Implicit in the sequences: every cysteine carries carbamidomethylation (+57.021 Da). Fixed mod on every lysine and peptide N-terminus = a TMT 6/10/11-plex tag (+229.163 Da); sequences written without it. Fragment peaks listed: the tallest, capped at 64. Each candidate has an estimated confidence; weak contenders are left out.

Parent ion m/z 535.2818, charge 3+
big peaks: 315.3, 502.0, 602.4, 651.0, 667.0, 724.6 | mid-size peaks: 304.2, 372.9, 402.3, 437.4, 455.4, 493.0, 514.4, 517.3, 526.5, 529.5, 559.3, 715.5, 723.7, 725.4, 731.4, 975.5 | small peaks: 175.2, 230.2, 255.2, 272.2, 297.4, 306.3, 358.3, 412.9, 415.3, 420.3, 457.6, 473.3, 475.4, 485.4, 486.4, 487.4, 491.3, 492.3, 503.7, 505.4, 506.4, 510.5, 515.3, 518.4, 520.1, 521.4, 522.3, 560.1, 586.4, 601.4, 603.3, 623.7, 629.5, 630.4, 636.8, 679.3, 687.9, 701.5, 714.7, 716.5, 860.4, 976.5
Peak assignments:
- y1, 175.2
- y2, 272.2
- y3, 629.5
- y3++, 315.3
- y4++, 372.9
- y5++, 437.4
- y6++, 502.0
- y7++, 559.3
- b1, 358.3
- b2, 487.4
- b3, 602.4
- b4, 731.4
- b5, 860.4
- b6, 975.5
- b7++, 667.0
- b8++, 715.5
- y2-NH3, 255.2
- y6-H2O++, 493.0
- precursor-H2O+++, 529.5
- b3 isotope, 603.3
- b6 isotope, 976.5
Leading candidate: QEDEEDKPR
Estimated confidence: firm
Modifications: only the fixed ones | Mass error: -1.2 ppm | Explained intensity: 58% | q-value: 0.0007 | Protein match: Solute carrier family 38 member 10 (SLC38A10, Q9HBR0) | Taxon: Homo sapiens | Residues the ladder does not order: none

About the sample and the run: The origin of the sample is Homo sapiens. Digestion protease: trypsin. For these measurements the instrument was Orbitrap Fusion Lumos and fragmentation was done by CID. Expect fragment mass errors of up to 0.5 m/z.